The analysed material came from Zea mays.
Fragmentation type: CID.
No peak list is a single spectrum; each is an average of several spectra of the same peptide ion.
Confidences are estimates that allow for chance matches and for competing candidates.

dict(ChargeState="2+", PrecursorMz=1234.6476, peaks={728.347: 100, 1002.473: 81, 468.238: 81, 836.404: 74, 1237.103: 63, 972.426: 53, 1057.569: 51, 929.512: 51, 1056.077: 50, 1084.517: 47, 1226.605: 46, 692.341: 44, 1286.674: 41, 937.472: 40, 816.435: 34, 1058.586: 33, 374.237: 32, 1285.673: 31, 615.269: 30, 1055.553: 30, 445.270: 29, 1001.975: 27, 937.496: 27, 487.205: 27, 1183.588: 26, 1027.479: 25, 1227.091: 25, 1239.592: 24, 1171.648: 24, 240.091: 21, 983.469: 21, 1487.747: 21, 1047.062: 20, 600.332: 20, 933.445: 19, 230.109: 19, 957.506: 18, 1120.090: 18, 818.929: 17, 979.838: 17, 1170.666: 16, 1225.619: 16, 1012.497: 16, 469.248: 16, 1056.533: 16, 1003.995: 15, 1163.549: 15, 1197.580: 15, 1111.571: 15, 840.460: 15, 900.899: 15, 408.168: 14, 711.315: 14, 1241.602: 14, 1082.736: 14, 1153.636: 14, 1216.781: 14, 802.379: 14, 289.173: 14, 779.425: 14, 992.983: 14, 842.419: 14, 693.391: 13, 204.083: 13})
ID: TQEQQLNELVDIQIEEIAGVAK
Match confidence: confident
Modified residues: none | Monoisotopic mass: 2467.2806 Da | Intensity explained: 39% | Cleavages seen: 14 of 21 | Source protein: Histone acetyltransferase type B catalytic subunit (HAT1, Q8LPU4) | Order taken from the database: T1-Q2, E8-L9, E15-I17, G19-K22
Fragment annotation:
230.109  b2+
374.237  y4+
445.270  y5+
487.205  b4+
615.269  b5+
711.315  b6-NH3+
728.347  b6+
816.435  y8+
842.419  b7+
929.512  y9+
1047.062  y19-NH3++
1055.553  y19++
1057.569  y10+
1058.586  y10+ isotope
1084.517  b9+
1111.571  y20-NH3++
1120.090  y20++
1153.636  y11-NH3+
1170.666  y11+
1183.588  b10+
1225.619  precursor-H2O++
1285.673  y12+
1286.674  y12+ isotope